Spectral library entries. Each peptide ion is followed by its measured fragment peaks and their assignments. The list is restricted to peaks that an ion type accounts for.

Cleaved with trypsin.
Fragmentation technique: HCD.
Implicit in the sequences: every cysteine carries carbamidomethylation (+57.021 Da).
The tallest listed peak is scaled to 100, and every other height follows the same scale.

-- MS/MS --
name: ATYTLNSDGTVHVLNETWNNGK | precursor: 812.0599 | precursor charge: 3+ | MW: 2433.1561
| M/Z | norm. int. | Annotation |
| :-: | :-: | :-: |
| 173.092 | 72.9 | b2 |
| 186.123 | 23.2 | y2-18 |
| 204.134 | 100.0 | y2 |
| 301.152 | 60.7 | y3-17 |
| 318.144 | 66.0 | b3-18 |
| 318.177 | 76.8 | y3 |
| 395.205 | 21.3 | internal GTVH |
| 415.193 | 66.4 | y4-17 |
| 419.192 | 46.1 | b4-18 |
| 432.220 | 92.3 | y4 |
| 437.204 | 24.6 | b4 |
| 601.275 | 21.4 | y5-17 |
| 618.301 | 48.7 | y5 |
| 719.348 | 28.2 | y6 |
| 962.433 | 31.3 | y8 |
| 993.463 | 72.9 | b18-17(2+) |
| 1058.486 | 21.6 | y9-17 |
| 1075.516 | 59.1 | y9 |
| 1174.587 | 25.8 | y10 |
| 1311.643 | 25.5 | y11 |
Match confidence: 99%